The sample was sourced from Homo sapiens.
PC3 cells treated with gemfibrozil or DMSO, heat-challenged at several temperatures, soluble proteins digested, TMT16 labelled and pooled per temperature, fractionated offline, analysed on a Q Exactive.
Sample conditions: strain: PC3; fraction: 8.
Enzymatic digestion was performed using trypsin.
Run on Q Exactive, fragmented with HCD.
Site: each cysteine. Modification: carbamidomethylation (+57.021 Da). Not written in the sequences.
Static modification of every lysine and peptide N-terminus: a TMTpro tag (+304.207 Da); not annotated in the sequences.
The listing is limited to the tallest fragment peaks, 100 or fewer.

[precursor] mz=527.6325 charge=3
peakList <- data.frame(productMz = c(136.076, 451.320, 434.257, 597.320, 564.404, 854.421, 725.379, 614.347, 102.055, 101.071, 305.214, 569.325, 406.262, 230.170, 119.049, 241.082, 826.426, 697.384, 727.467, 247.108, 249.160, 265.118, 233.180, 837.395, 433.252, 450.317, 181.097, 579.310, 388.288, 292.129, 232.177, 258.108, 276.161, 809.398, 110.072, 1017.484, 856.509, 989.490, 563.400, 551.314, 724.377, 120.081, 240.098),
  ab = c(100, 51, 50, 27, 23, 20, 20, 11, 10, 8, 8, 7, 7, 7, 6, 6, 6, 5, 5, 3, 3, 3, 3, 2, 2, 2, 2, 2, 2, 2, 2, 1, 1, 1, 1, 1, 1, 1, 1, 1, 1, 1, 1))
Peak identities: y1 +K (451.320); y2 +L (564.404); y3 +Y (727.467); y4 +E (856.509); b1 +E (434.257); b2 +Y (597.320); b3 +Q (725.379); b4 +E (854.421); b5 +Y (1017.484); b2-H2O (579.310); b4-NH3 (837.395); a1 (406.262); a2 (569.325); a3 (697.384); a4 (826.426); a5 (989.490); internal QE-H2O (240.098); internal QE (258.108); internal YQ (292.129); Q immonium (101.071); E immonium (102.055); Y immonium (136.076); intact tag (305.214)
Leading candidate: EYQEYLK
Certainty: secure
Elemental formula: C61[13C]14H115N11[15N]4O21
Matched intensity: 85%
Bond coverage: 6 of 6
Neutral mass: 1579.876 Da
Residues the ladder does not order: none